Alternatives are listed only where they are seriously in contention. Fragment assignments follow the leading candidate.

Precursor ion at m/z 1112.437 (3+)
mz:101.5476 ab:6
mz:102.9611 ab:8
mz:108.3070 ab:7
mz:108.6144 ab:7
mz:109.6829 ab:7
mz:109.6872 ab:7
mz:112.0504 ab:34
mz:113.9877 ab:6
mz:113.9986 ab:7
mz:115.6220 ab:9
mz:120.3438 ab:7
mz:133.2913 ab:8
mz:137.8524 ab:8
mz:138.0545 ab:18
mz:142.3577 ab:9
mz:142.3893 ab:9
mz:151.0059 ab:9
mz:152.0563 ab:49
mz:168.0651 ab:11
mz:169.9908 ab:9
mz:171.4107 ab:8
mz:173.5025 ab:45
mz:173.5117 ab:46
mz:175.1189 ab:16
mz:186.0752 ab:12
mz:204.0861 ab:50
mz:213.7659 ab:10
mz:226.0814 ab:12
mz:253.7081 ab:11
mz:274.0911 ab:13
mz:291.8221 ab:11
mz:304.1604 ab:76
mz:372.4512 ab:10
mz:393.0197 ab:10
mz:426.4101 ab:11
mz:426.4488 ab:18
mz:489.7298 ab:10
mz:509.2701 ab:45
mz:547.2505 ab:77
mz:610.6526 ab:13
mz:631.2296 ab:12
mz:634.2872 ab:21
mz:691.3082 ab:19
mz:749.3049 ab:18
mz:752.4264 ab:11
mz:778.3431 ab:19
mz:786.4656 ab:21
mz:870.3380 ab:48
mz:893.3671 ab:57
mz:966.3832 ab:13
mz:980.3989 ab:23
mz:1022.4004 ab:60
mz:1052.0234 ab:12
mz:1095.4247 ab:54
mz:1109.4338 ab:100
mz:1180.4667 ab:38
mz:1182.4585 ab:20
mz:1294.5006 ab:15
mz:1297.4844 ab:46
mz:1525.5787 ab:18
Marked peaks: 175.1189 is y1 +R | 304.1604 is y2 +E | 749.3049 is y6 | 1022.4004 is y9 +GSE | 1109.4338 is y10 +S | 1180.4667 is y11 +A | 1294.5006 is y12 +N | 547.2505 is b3 +[+229.1629]-DSD | 634.2872 is b4 +S | 691.3082 is b5 +G | 778.3431 is b6 +S | 893.3671 is b7 +D | 980.3989 is b8 +S | 1095.4247 is b9 +D | 1182.4585 is b10 +S | 1297.4844 is b11 +D
Peptide call: [+229.1629]-DSDSGSDSDSDQENAASGSNASGSESDQDER
Confidence: 0.99
Other candidates: none found
Mods: a TMT 6/10/11-plex tag on the N-terminus; Formula: C120[13C]4H192N39[15N]O68; Theoretical neutral mass: 3334.2900 Da; Matched intensity: 48%; Backbone bonds with an ion: 16 of 30; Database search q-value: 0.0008; Source protein: RNA polymerase-associated protein LEO1 (LEO1, Q8WVC0); Protein positions: 20-50; Precursor neutral mass: 3334.289 Da

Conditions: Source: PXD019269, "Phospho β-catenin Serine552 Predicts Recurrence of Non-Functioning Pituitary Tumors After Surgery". The sample was prepared from Homo sapiens. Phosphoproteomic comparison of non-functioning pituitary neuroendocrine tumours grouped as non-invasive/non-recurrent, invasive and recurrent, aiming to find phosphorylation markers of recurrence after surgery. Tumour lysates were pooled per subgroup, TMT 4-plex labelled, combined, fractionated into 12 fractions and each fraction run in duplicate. Sample conditions: material: pituitary tumour tissue; clinical group: non-functioning pituitary tumour; extract: TiO2 phosphopeptide enrichment; tmt channels: non-invasive/non-recurrent (126), invasive (127, 129), recurrent (130); fraction: bRPLC fraction 2. The proteins underwent trypsin digestion. Acquisition details: instrument LTQ Orbitrap, fragmentation HCD.